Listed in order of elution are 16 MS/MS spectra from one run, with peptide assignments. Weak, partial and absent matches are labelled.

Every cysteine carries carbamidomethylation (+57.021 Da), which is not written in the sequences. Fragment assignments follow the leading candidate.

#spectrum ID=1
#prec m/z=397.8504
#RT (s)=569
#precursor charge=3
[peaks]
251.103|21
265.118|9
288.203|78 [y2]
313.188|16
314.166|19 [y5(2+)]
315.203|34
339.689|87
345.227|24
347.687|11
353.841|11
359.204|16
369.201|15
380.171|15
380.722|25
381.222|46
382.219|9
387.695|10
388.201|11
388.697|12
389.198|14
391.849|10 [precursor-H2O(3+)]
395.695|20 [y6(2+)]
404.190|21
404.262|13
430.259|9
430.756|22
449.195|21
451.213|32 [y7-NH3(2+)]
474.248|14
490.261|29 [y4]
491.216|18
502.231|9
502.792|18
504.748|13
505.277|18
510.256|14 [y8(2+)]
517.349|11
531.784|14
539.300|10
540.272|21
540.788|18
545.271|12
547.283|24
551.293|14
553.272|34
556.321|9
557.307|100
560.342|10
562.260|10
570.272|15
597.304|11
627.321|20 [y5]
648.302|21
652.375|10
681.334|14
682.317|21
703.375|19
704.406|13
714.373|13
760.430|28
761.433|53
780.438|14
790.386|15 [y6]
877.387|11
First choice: DGTQYHSDLR [almost certain, 99%]

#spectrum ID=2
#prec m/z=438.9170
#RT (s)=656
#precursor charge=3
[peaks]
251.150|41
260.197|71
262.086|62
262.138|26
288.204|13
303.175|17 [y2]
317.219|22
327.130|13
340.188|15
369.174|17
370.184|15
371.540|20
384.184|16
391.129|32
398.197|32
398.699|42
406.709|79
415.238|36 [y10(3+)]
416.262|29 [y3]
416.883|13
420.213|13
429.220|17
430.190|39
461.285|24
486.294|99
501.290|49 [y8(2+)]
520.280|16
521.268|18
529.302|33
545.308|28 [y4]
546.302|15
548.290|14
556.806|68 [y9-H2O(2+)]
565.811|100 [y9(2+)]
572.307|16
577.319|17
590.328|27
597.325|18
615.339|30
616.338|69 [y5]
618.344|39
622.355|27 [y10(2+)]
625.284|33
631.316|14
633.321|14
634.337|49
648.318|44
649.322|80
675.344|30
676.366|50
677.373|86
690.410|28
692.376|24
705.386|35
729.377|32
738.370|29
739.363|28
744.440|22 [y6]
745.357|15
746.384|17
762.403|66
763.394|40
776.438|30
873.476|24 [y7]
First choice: ALEKEKAELQR [almost certain, 99%]
Probably mixed in: M(ox)NEPEIK [z=2] - y2 (260.197); b2 (262.086); b3 (391.129); y4 (486.294); y5 (615.339); y6 (729.377)

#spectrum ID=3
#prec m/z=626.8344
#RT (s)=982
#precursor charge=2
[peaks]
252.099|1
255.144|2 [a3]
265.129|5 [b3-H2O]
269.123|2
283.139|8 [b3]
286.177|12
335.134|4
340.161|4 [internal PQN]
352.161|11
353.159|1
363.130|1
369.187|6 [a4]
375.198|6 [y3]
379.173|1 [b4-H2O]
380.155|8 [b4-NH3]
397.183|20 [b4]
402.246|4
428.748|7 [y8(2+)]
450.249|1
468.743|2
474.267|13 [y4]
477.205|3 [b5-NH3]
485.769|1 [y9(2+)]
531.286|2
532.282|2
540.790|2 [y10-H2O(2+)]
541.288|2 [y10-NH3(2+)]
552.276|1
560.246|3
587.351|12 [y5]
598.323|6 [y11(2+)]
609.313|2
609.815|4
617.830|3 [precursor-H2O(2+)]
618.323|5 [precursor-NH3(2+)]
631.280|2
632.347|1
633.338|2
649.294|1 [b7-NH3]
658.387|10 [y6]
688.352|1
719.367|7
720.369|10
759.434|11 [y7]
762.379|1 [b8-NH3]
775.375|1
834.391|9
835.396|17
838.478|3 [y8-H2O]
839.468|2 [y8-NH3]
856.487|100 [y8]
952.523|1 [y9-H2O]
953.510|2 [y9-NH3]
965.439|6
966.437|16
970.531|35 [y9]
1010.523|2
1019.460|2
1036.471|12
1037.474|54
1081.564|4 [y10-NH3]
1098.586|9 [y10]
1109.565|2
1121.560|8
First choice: GPQNPTAIVEAR [almost certain, 99%]
Probably mixed in: TIAMDSTEGLGR [z=2] - b3 (286.177); y4 (402.246); y5 (531.286); y7 (719.367); y8 (834.391); y9 (965.439); y10 (1036.471)

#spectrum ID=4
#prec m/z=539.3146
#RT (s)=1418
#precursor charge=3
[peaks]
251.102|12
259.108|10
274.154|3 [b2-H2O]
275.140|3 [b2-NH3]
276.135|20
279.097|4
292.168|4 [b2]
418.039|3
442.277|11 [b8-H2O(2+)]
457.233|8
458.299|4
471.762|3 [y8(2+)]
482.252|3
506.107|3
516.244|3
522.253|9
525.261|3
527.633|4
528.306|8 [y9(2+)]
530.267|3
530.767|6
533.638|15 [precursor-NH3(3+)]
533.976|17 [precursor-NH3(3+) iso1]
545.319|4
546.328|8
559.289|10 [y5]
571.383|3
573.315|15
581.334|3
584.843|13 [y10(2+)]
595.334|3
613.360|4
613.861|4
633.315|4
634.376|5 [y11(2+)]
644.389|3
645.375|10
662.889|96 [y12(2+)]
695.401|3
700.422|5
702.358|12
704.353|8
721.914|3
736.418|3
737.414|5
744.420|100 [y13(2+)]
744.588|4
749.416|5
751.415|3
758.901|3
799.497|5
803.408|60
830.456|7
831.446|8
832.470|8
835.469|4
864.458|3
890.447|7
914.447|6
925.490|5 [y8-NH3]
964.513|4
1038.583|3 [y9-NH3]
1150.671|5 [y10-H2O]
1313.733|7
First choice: KYGVILNLRPTADR [almost certain, 99%]

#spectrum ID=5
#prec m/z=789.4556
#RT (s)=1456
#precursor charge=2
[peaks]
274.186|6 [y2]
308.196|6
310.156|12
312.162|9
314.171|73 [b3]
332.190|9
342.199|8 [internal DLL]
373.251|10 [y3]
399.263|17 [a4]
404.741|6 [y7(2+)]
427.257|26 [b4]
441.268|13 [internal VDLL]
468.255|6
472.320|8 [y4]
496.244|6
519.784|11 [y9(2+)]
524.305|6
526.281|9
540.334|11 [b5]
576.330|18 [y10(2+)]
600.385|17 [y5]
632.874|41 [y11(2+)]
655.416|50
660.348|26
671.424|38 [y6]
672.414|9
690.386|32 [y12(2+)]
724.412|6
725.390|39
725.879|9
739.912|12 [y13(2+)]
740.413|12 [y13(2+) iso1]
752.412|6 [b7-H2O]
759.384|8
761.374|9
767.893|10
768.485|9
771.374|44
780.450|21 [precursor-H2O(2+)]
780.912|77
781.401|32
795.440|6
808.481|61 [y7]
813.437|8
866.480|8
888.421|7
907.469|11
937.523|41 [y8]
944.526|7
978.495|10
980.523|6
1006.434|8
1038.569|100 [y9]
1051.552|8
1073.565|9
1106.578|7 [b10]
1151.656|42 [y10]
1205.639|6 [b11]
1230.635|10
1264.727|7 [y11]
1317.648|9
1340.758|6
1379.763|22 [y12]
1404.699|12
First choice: VVDLLTEHAQVVVR [almost certain, 99%]

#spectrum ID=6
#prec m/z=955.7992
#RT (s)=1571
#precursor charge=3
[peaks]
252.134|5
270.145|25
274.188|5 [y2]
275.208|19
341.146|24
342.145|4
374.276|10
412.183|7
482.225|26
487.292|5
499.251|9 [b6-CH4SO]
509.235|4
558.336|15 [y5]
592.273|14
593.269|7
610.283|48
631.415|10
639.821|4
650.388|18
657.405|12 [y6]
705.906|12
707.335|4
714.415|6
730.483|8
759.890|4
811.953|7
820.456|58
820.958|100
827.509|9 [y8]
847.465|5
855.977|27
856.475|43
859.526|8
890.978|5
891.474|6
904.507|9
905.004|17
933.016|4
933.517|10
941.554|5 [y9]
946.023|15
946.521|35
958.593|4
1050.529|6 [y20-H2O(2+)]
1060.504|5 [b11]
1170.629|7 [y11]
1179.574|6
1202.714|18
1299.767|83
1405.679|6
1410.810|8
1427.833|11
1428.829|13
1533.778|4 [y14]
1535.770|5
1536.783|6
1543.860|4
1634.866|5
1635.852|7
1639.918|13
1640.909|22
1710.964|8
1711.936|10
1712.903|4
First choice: M(ox)SGVTAQGQALSGQSFEDNNGLVANVVR [highly likely, 90%]
Probably mixed in: TPAPDQPPFVEVGSIVKK [z=2] - b3 (270.145); y2 (275.208); y3 (374.276); b5 (482.225); b6 (610.283); y6 (631.415); b7 (707.335); y7 (730.483); y8 (859.526); y9 (958.593); b11 (1179.574); y11 (1202.714); y12 (1299.767); y13 (1427.833); b15 (1535.770)

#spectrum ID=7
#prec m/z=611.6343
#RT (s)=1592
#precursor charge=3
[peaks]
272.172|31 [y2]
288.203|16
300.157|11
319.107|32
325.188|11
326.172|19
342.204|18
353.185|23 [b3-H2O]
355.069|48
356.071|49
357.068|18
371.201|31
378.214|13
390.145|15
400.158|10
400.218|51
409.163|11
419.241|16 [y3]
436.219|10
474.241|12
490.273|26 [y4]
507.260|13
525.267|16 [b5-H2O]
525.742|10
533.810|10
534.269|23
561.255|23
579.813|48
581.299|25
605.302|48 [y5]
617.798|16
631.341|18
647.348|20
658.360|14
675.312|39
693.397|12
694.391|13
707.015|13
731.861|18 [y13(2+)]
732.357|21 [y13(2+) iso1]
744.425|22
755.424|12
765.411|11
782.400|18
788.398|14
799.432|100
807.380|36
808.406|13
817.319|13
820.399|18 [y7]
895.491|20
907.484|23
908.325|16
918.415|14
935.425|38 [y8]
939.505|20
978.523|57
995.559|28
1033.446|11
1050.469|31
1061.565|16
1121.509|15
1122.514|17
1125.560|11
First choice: ELQTAIELDSQDAFPR [highly likely, 90%]
Probably mixed in: QQLIDLADQCLYHSK [z=3] - y4 (534.269); y5 (647.348); y6 (807.380); y8 (1050.469); y9 (1121.509)

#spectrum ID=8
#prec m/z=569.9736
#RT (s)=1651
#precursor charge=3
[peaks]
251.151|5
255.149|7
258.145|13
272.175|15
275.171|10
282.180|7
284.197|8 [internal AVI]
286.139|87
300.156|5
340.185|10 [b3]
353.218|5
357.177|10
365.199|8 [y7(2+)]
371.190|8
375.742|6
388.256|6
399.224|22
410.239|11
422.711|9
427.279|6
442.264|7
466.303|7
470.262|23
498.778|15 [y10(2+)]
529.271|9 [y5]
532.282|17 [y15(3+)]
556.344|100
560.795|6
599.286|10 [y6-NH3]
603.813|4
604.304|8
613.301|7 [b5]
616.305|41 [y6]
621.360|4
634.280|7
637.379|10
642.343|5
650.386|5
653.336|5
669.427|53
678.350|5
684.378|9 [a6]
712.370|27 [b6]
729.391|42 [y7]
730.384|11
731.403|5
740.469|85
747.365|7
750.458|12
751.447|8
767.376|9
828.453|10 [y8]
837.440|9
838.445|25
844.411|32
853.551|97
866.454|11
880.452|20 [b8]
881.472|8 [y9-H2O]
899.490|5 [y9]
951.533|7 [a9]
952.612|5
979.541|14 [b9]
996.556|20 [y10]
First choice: LPELCVPAVISSHSAK [almost certain, 99%]
Probably mixed in: DAVLALPALQK [z=2] - y2 (275.171); b3 (286.139); y3 (388.256); b4 (399.224); b5 (470.262); y5 (556.344); y6 (669.427); y7 (740.469); y8 (853.551); y9 (952.612)

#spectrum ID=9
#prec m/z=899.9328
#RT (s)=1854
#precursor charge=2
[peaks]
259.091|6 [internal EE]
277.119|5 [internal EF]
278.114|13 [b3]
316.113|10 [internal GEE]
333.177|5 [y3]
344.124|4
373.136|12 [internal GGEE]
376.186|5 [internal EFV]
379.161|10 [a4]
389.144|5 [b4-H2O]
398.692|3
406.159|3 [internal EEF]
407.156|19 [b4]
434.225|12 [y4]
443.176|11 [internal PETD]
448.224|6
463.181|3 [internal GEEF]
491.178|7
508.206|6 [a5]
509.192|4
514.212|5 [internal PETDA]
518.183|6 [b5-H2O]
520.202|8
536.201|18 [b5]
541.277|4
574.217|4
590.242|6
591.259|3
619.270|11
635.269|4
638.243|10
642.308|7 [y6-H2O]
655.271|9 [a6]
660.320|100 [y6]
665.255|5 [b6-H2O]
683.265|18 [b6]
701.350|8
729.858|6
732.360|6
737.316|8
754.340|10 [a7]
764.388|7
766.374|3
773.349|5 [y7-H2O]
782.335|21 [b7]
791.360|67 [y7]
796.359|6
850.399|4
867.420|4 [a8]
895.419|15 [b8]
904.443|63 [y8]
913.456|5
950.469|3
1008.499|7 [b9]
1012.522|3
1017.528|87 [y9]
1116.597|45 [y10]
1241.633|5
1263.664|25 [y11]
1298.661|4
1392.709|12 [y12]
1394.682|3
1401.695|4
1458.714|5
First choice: YGGEEFVIIMPETDAK [almost certain, 99%]

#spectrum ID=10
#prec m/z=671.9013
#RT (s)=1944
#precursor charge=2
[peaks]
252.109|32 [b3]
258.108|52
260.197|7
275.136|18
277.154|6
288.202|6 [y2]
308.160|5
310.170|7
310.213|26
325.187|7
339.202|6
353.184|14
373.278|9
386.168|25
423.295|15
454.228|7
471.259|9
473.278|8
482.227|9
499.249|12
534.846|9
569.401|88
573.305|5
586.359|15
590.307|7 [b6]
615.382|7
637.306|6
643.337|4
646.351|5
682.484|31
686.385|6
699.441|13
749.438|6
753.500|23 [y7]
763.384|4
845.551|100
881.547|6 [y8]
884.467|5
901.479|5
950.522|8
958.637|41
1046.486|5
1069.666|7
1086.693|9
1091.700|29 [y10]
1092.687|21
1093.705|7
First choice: GGHPLQPLLAALR [highly likely, 90%]

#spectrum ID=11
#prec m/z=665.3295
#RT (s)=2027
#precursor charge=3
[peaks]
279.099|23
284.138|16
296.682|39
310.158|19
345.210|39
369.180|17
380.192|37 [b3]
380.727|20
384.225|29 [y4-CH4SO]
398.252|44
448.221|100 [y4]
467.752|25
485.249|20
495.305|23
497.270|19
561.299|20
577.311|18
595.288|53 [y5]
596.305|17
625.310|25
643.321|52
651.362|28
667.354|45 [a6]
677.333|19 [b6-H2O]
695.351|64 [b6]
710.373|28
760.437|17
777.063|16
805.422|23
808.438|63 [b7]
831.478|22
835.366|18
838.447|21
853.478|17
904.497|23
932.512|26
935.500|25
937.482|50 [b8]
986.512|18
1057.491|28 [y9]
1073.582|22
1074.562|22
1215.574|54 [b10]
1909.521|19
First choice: IHEPFALEYDLAFPGM(ox)K [highly likely, 90%]

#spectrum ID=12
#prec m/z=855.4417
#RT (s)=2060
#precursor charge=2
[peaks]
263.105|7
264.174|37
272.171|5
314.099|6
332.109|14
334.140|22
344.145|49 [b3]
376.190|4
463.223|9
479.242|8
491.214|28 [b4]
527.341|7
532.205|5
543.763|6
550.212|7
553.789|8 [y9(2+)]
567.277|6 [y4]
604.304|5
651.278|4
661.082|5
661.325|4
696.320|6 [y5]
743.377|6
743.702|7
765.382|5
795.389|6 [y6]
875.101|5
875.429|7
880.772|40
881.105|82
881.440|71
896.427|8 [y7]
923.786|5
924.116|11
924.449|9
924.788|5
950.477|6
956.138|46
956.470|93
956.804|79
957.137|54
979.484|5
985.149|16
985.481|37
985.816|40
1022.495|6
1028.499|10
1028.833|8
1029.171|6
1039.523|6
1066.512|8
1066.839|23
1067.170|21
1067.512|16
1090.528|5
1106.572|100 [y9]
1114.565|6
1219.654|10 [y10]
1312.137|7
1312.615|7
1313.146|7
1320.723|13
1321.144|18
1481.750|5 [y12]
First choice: DIDFLPLTVEYQEK [highly likely, 90%]

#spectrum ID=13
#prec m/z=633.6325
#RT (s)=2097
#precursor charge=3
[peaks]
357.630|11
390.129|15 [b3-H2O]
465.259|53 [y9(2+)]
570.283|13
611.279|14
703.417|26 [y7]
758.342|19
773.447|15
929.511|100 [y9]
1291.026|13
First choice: EYDSDFNVPEMAGALLK [about even, 60%]

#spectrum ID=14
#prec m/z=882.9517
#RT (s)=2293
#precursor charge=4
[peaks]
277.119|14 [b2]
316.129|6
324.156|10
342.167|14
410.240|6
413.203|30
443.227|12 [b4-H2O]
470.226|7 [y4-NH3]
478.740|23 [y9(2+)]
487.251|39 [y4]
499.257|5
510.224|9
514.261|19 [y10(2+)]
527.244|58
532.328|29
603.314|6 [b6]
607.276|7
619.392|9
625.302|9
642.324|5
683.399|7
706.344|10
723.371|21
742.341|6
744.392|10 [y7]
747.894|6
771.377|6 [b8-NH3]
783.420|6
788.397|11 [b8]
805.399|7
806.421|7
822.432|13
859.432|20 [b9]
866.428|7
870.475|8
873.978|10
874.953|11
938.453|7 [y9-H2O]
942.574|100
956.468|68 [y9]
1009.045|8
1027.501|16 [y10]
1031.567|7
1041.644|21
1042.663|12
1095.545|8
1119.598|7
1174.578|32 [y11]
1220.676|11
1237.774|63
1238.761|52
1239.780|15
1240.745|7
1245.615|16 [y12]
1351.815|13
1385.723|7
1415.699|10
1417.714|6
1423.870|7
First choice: EFIAAANAALSGQGLSSSPVLEGLAFAPDGSLPENK [highly likely, 90%]

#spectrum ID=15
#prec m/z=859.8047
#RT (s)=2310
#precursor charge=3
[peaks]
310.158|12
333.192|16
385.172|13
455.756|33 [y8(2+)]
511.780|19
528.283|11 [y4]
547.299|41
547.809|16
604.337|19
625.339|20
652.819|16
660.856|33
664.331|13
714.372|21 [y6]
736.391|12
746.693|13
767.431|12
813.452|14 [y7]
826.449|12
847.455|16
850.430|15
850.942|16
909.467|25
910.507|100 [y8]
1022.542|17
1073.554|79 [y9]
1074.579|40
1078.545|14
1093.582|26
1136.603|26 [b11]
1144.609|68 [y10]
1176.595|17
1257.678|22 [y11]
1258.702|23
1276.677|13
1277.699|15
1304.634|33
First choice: VQPVLTANPSELALAYPVSVAYFK [highly likely, 90%]

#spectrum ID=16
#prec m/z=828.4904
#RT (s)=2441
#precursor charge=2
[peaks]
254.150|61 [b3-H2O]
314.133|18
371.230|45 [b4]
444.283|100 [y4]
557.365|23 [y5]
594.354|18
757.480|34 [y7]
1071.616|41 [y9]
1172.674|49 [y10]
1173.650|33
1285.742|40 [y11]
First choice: LSAVLTWQSLLPSLK [highly likely, 90%]

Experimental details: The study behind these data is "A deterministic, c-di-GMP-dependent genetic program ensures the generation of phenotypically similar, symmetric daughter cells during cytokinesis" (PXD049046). Derived from Myxococcus xanthus. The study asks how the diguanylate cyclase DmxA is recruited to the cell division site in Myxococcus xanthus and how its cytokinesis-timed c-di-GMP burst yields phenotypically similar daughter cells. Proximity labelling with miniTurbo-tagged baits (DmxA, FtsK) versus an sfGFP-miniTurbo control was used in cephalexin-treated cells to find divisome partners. Experimental condition: material: cells; treatment: biotin 100 µM and cephalexin 35 µg/ml; time: 4 h; medium: 1% CTT liquid medium; extract: streptavidin enrichment of biotinylated proteins, on-bead tryptic digest. Protein digestion was performed with trypsin. Instrument: Orbitrap Exploris 480 (fragmentation by HCD).